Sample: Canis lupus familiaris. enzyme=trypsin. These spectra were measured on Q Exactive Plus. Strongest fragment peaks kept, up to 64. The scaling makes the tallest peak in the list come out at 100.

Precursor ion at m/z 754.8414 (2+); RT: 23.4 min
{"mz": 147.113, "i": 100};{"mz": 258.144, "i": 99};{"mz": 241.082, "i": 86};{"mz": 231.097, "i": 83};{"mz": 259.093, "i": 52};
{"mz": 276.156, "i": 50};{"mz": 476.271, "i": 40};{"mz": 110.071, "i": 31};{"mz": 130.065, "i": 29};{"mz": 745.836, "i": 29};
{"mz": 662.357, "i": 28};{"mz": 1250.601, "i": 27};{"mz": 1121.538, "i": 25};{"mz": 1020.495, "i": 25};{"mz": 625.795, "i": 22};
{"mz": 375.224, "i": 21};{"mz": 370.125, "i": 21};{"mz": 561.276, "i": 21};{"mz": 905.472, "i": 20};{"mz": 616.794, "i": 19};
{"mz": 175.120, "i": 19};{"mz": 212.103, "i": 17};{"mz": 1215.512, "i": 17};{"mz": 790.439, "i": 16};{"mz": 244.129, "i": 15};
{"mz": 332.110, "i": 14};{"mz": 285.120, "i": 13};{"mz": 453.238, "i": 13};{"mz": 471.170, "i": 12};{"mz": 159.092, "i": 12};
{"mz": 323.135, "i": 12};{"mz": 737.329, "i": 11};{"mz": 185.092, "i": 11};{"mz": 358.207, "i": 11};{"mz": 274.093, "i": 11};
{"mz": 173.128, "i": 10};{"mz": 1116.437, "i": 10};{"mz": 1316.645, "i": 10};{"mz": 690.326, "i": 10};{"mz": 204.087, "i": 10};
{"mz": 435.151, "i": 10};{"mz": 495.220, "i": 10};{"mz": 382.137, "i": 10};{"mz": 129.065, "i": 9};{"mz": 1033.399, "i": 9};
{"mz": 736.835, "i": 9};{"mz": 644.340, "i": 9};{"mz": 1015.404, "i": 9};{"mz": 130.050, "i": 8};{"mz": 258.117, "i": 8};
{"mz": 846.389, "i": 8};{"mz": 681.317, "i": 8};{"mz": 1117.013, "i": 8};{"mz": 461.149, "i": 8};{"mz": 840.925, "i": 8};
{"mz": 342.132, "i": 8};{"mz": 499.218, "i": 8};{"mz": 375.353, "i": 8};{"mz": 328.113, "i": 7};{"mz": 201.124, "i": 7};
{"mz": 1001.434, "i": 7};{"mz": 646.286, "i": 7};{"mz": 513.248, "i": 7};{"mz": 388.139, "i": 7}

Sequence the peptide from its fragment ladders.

Converting the precursor at m/z 754.8414 (2+) to neutral mass gives 1507.668 Da.

The y series is read from the C-terminus and starts from water plus a proton (19.018):
y1 147.113: +128.095 = K
y2 276.156: +129.043 = E
y3 375.224: +99.068 = V
y4 476.271: +101.047 = T
y5 662.357: +186.086 = W
y6 790.439: +128.082 = K
y7 905.472: +115.033 = D
y8 1020.495: +115.023 = D
y9 1121.538: +101.043 = T
The last y ion falls 387.14 short of MH+, which corresponds to an open gap

b ladder, read from the N-terminal end, beginning with a proton (1.007):
b2 259.093: +258.086 = a mass that would fit E + E
b3 388.139: +129.046 = E
b? 1033.399: +645.260 = an open gap

From these steps alone: [gap 258.086]ETDDKWTVEK.

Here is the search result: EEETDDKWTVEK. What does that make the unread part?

258.086: EE, 258.085 by calculation
Calculated mass 1507.668 Da; observed 1507.668 Da.

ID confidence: 99%
Identified fragments: [(147.113, "y1+"), (276.156, "y2+"), (375.224, "y3+"), (476.271, "y4+"), (662.357, "y5+"), (790.439, "y6+"), (905.472, "y7+"), (453.238, "y7++"), (1020.495, "y8+"), (1121.538, "y9+"), (561.276, "y9++"), (1250.601, "y10+"), (625.795, "y10++"), (690.326, "y11++"), (259.093, "b2+"), (388.139, "b3+"), (1033.399, "b8+"), (258.144, "y2-H2O+"), (644.340, "y5-H2O+"), (616.794, "y10-H2O++"), (681.317, "y11-H2O++"), (241.082, "b2-H2O+"), (370.125, "b3-H2O+"), (471.170, "b4-H2O+"), (1015.404, "b8-H2O+"), (1116.437, "b9-H2O+"), (1215.512, "b10-H2O+"), (231.097, "a2+"), (745.836, "precursor-H2O++"), (173.128, "int TV-CO"), (201.124, "int TV"), (244.129, "int DK"), (332.110, "int TDD"), (461.149, "int ETDD"), (159.092, "W immonium")]